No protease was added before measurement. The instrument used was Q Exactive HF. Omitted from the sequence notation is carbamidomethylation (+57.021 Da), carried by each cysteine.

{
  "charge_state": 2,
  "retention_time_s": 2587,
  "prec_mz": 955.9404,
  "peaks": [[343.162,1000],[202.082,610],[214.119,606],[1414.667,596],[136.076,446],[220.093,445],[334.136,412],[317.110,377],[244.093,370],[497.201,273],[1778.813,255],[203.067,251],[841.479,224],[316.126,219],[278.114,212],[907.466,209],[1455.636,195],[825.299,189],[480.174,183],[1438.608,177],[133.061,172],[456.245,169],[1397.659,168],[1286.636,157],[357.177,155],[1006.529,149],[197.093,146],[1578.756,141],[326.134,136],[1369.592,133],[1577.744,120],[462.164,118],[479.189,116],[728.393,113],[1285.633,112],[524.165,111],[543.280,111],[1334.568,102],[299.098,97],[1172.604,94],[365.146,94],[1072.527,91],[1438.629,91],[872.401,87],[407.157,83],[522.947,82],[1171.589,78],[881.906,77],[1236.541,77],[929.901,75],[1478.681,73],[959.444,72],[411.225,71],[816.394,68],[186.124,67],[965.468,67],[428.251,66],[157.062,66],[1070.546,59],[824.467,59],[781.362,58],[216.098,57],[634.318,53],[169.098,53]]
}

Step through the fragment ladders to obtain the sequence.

Precursor at m/z 955.9404 and 2+, hence neutral mass 1909.866 Da.

From the C-terminus, the y series, with water plus one proton (19.018) as its origin:
y1 133.061: +114.043 = N
y2 220.093: +87.032 = S
y3 334.136: +114.043 = N
y4 497.201: +163.065 = Y
y 1455.636: +958.435 = residues not identified by this step
From: last y ion; to: whole peptide (MH+); difference: 455.24 = residues not identified by this step

b series, N-terminal residue first, counted from a proton (1.007):
b2 214.119: +213.112 = tentatively G + R, or N + V, order unknown
b3 343.162: +129.043 = E
b4 456.245: +113.083 = L/I
b5 543.280: +87.035 = S
b7 728.393: +185.113 = tentatively G + K, order unknown
b8 841.479: +113.086 = L/I
b10 1070.546: +229.067 = tentatively D + N, order unknown
b11 1171.589: +101.043 = T
b12 1285.633: +114.044 = N
b13 1414.667: +129.034 = E
b14 1577.744: +163.077 = Y
b16 1778.813: +201.069 = tentatively N + S, order unknown
End of the b ladder to MH+ - H2O: 114.05 = N

That gives [213.112 Da]ELS[185.113 Da]L[229.067 Da]TNEYNSN; these steps do not settle the rest. L = Leu or Ile.

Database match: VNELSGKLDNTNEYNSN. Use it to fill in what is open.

213.112: VN, 213.111 by calculation
185.113: GK, 185.116 by calculation
229.067: DN, 229.070 by calculation
Peptide mass: 1909.865 Da (calculated).

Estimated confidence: near certain
Peak identities: 343.162 (b3), 202.082 (y2-H2O), 214.119 (b2), 1414.667 (b13), 136.076 (imm(Y)), 220.093 (y2), 334.136 (y3), 317.110 (y3-NH3), 244.093 (int(NE)), 497.201 (y4), 1778.813 (b16), 203.067 (y2-NH3), 841.479 (b8), 316.126 (y3-H2O), 278.114 (int(YN)), 1455.636 (y13), 480.174 (y4-NH3), 1438.608 (y13-NH3), 133.061 (y1), 456.245 (b4), 1397.659 (b13-NH3), 1286.636 (b12 isotope), 357.177 (int(NEL)), 197.093 (b2-NH3), 1578.756 (b14 isotope), 326.134 (b3-NH3), 1577.744 (b14), 479.189 (y4-H2O), 728.393 (b7), 1285.633 (b12), 543.280 (b5), 365.146 (int(YNS)), 407.157 (int(NEY)), 1171.589 (b11), 186.124 (a2), 428.251 (a4), 1070.546 (b10), 216.098 (int(NT)), 634.318 (b12-H2O 2+)